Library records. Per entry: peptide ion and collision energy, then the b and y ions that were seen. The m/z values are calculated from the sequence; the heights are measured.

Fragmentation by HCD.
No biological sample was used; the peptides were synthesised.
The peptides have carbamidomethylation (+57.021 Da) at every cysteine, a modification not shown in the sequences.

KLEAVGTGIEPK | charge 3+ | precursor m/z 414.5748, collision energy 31
- mz=244.166 int=1000 [y2]
- mz=442.266 int=514 [b4]
- mz=543.314 int=422 [y5]
- mz=147.113 int=193 [y1]
- mz=701.383 int=170 [y7]
- mz=541.334 int=136 [b5]
- mz=598.356 int=116 [b6]
- mz=373.208 int=101 [y3]
- mz=486.292 int=99 [y4]
- mz=371.229 int=68 [b3]
- mz=644.361 int=67 [y6]
- mz=242.186 int=57 [b2]
- mz=322.684 int=24 [y6++]
- mz=756.425 int=20 [b8]
- mz=243.650 int=9 [y4++]
- mz=271.171 int=8 [b5++]

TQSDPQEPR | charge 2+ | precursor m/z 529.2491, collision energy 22
- mz=828.385 int=1000 [y7]
- mz=230.114 int=677 [b2]
- mz=626.326 int=434 [y5]
- mz=272.172 int=179 [y2]
- mz=432.173 int=166 [b4]
- mz=741.353 int=73 [y6]
- mz=317.146 int=56 [b3]
- mz=786.326 int=51 [b7]

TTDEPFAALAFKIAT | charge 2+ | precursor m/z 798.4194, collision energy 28
- mz=1149.667 int=1000 [y11]
- mz=447.172 int=841 [b4]
- mz=318.130 int=623 [b3]
- mz=203.103 int=584 [b2]
- mz=650.387 int=480 [y6]
- mz=575.337 int=453 [y11++]
- mz=432.282 int=423 [y4]
- mz=579.350 int=376 [y5]
- mz=834.508 int=370 [y8]
- mz=763.471 int=334 [y7]
- mz=191.103 int=252 [y2]
- mz=833.368 int=235 [b8]
- mz=905.545 int=231 [y9]
- mz=1393.736 int=196 [y13]
- mz=946.452 int=193 [b9]
- mz=1017.489 int=178 [b10]
- mz=762.330 int=177 [b7]
- mz=1164.557 int=159 [b11]
- mz=738.890 int=156 [b14++]
- mz=703.372 int=146 [b13++]
- mz=120.066 int=127 [y1]
- mz=1052.614 int=123 [y10]
- mz=1405.736 int=113 [b13]
- mz=691.293 int=92 [b6]
- mz=1278.709 int=90 [y12]
- mz=544.225 int=85 [b5]
- mz=646.830 int=85 [b12++]
- mz=304.187 int=78 [y3]
- mz=1292.652 int=50 [b12]
- mz=639.858 int=36 [y12++]
- mz=1476.773 int=30 [b14]
- mz=747.896 int=17 [y14++]

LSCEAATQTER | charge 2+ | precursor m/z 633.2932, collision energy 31
- mz=776.390 int=1000 [y7]
- mz=705.353 int=838 [y6]
- mz=634.315 int=648 [y5]
- mz=905.432 int=616 [y8]
- mz=533.235 int=424 [y9++]
- mz=1065.463 int=332 [y9]
- mz=201.123 int=198 [b2]
- mz=1152.495 int=188 [y10]
- mz=405.209 int=145 [y3]
- mz=175.119 int=113 [y1]
- mz=490.197 int=87 [b4]
- mz=576.751 int=68 [y10++]
- mz=561.234 int=64 [b5]
- mz=361.154 int=54 [b3]
- mz=304.162 int=52 [y2]
- mz=733.319 int=26 [b7]
- mz=632.271 int=20 [b6]

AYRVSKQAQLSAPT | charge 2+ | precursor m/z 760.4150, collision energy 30
- mz=217.118 int=1000 [y2]
- mz=1303.712 int=280 [b12]
- mz=652.359 int=268 [b12++]
- mz=643.365 int=139 [y12++]
- mz=288.155 int=115 [y3]
- mz=573.325 int=90 [b10++]
- mz=577.309 int=83 [b5]
- mz=391.209 int=72 [b3]
- mz=1032.558 int=64 [b9]
- mz=616.841 int=63 [b11++]
- mz=1232.675 int=60 [b11]
- mz=1145.643 int=55 [b10]
- mz=516.783 int=54 [b9++]
- mz=705.404 int=51 [b6]
- mz=904.500 int=50 [b8]
- mz=490.277 int=46 [b4]
- mz=833.463 int=45 [b7]
- mz=700.886 int=38 [b13++]
- mz=488.271 int=34 [y5]
- mz=565.314 int=33 [y11++]
- mz=452.754 int=32 [b8++]
- mz=417.235 int=16 [b7++]
- mz=375.187 int=14 [y4]
- mz=616.330 int=10 [y6]
- mz=235.108 int=10 [b2]
- mz=1285.722 int=8 [y12]
- mz=943.521 int=6 [y9]
- mz=1129.621 int=6 [y11]
- mz=120.066 int=4 [y1]
- mz=1030.553 int=3 [y10]

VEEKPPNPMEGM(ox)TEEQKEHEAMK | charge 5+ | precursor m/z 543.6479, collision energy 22
- mz=640.943 int=1000 [y16+++]
- mz=846.864 int=828 [y14++]
- mz=229.118 int=799 [b2]
- mz=743.659 int=781 [y19+++]
- mz=782.343 int=455 [y13++]
- mz=744.334 int=310 [y6]
- mz=604.784 int=293 [b11++]
- mz=397.706 int=273 [b7++]
- mz=794.404 int=127 [b7]
- mz=446.232 int=114 [b8++]
- mz=521.897 int=75 [y13+++]